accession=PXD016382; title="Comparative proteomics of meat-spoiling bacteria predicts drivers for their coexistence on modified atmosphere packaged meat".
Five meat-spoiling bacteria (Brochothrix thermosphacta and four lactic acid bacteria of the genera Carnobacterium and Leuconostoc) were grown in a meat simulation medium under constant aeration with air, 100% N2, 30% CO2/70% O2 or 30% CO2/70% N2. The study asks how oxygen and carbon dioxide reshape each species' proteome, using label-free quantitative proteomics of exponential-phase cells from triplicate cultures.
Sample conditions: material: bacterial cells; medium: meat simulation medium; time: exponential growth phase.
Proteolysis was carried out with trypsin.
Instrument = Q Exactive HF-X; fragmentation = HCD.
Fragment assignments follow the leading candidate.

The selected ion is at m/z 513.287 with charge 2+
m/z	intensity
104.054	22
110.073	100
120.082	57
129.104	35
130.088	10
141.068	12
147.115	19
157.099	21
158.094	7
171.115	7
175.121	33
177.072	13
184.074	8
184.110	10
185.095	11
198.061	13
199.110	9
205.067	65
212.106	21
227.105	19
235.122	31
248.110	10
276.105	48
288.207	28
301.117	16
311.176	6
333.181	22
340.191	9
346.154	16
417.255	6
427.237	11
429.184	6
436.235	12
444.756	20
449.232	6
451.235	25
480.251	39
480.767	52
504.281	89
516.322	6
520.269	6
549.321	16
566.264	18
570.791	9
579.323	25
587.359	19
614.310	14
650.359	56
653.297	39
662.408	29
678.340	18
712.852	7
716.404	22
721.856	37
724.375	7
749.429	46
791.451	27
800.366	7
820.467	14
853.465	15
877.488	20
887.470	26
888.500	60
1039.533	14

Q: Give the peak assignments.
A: 110.073 = imm H, 120.082 = imm F, 158.094 = y1-NH3, 175.121 = y1, 235.122 = b2, 340.191 = internal PEI, 346.154 = b3-H2O, 436.235 = y4, 444.756 = y8^2+, 504.281 = prec-H2O^2+, 549.321 = y5, 662.408 = y6, 791.451 = y7, 888.500 = y8

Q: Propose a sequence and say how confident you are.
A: HPEIIFGGR
How sure: 99%
Looks chimeric with: M(+15.99)GAVAVFGEK [z=2] - 147.115 = y1, 205.067 = b2, 276.105 = b3, 333.181 = y3, 480.251 = y4, 579.323 = y5, 650.359 = y6, 749.429 = y7, 820.467 = y8, 877.488 = y9